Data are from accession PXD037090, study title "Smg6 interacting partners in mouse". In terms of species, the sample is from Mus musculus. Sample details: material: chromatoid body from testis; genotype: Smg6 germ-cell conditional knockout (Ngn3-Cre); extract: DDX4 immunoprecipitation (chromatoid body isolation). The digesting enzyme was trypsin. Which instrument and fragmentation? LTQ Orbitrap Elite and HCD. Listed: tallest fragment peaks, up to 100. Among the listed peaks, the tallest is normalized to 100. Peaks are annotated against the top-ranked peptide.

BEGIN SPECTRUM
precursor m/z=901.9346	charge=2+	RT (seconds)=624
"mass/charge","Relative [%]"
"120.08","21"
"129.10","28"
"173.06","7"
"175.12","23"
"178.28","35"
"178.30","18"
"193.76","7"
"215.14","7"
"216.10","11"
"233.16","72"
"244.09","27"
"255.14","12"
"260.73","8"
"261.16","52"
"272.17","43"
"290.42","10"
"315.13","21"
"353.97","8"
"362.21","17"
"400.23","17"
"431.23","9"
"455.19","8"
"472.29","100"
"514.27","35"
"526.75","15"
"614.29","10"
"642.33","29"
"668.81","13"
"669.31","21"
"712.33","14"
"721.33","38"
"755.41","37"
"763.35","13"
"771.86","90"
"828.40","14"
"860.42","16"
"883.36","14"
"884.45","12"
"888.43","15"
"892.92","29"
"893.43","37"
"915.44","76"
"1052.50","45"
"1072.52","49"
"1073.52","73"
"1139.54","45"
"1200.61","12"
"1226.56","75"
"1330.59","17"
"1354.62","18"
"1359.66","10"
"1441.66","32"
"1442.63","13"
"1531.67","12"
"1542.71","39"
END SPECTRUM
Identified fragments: 175.12 y1, 272.17 y2, 400.23 y3, 514.27 y4, 642.33 y5, 755.41 y6, 915.44 y7, 1052.50 y8, 526.75 y8^2+, 1139.54 y9, 1226.56 y10, 1354.62 y11, 1441.66 y12, 721.33 y12^2+, 1542.71 y13, 771.86 y13^2+, 828.40 y14^2+, 261.16 b2, 362.21 b3, 255.14 y2-NH3, 668.81 y11-H2O^2+, 669.31 y11-NH3^2+, 712.33 y12-H2O^2+, 763.35 y13-NH3^2+, 431.23 b4-H2O, 233.16 a2, 892.92 precursor-H2O^2+, 893.43 precursor-NH3^2+, 216.10 internal SQ, 120.08 imm F
Proposed peptides:
1. FITSQSSHC[+57.0215]LQNQPR 99%
Mods: carbamidomethylation on C9; Error: +0.9 ppm; Matched intensity: 65%; Cleavages seen: 14 of 14; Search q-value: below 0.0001; Protein match: Disintegrin and metalloproteinase domain-containing protein 2 (Adam2, Q60718); Protein's organism: Mus musculus; Measured neutral mass: 1801.855 Da
Likely also present: DGAAQSAKPASETDPLSR, charge 2, m/z 900.94; its peaks: 173.06 b2, 244.09 b3, 315.13 b4, 472.29 y4, 1072.52 y10